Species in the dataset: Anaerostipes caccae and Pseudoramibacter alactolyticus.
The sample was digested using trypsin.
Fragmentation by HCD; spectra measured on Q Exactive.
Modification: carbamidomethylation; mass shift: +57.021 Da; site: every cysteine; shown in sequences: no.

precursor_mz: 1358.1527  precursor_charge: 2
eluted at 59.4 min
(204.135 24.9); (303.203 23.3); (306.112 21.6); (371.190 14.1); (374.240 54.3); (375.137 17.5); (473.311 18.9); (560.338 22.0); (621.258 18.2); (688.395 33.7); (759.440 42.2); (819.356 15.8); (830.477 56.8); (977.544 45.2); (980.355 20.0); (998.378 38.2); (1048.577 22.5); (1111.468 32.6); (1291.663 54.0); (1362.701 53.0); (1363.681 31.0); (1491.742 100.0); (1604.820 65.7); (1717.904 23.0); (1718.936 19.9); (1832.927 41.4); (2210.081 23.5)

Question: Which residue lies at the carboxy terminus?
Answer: K = lysine.

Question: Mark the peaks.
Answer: {"y2": 204.135, "y3": 303.203, "b3": 306.112, "y4": 374.240, "b4-H2O": 375.137, "y5": 473.311, "y6": 560.338, "b6": 621.258, "y7": 688.395, "y8": 759.440, "b8-CH4SO": 819.356, "y9": 830.477, "y10": 977.544, "b9-H2O": 980.355, "b9": 998.378, "y11": 1048.577, "b10": 1111.468, "y13": 1291.663, "y14": 1362.701, "y15": 1491.742, "y16": 1604.820, "y17": 1717.904, "y18": 1832.927, "y21": 2210.081}

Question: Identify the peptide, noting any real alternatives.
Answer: TGM(+15.99)SIDDFDLIEANEAFAAQSVAVGK [0.99]